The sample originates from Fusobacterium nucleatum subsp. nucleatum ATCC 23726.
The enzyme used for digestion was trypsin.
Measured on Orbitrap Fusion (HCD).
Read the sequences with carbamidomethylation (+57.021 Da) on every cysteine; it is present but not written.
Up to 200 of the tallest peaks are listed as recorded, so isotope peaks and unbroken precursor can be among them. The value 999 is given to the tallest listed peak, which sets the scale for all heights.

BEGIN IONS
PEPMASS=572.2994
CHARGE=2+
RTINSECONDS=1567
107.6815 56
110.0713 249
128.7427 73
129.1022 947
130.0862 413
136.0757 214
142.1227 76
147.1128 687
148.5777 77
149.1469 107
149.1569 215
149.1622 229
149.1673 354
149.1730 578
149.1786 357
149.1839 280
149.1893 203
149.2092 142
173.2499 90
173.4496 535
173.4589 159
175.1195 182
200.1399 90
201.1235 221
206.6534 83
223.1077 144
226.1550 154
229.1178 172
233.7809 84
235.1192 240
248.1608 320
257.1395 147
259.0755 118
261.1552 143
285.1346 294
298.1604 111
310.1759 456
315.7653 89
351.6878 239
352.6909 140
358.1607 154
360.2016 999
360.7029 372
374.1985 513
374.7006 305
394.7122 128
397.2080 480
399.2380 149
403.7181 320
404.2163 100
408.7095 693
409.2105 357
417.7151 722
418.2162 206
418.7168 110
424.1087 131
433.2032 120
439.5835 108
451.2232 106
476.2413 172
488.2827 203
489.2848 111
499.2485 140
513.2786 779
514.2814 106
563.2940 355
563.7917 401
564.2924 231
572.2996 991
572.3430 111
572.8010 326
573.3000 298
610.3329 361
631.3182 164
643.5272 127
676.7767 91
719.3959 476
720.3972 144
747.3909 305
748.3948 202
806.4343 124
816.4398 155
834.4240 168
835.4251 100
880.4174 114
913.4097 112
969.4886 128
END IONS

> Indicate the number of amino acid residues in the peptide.
9 residues in total.

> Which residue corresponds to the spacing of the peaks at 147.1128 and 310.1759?
The spacing of 163.0631 matches tyrosine (Y), whose residue mass is 163.0633.

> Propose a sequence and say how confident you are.
RLENPHSYK [0.99]

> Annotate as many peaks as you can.
y1: 147.1128
y2: 310.1759
y3: 397.2080
y5: 631.3182
b3: 399.2380
b4: 513.2786
b4^2: 257.1395
b5: 610.3329
b6: 747.3909
b6^2: 374.1985
b7: 834.4240
b7^2: 417.7151
b8^2: 499.2485
y1-18: 129.1022
y1-17: 130.0862
y8-18: 969.4886
b7-18^2: 408.7095
a6: 719.3959
precursor-18^2: 563.2940
precursor-17^2: 563.7917
precursor^2: 572.2996
int. PH: 235.1192
imm. H: 110.0713
imm. Y: 136.0757
b6^2 iso1: 374.7006
b7-18^2 iso1: 409.2105
b7^2 iso1: 418.2162
b7^2 iso2: 418.7168
b4 iso1: 514.2814
precursor-17^2 iso1: 564.2924
precursor^2 iso1: 572.8010
precursor^2 iso2: 573.3000
a6 iso1: 720.3972
b6 iso1: 748.3948
b7 iso1: 835.4251